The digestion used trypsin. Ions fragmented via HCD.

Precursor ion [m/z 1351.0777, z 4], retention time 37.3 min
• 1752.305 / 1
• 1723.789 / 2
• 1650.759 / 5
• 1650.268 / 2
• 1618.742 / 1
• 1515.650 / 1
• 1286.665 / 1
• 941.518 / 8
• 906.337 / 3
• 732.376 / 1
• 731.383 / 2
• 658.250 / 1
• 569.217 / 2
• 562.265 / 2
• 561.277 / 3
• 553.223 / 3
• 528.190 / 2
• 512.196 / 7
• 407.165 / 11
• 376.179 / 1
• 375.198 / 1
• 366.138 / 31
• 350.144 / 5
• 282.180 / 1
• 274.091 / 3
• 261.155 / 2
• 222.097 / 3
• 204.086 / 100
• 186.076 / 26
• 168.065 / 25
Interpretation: unassigned
Neutral mass: 5400.282 Da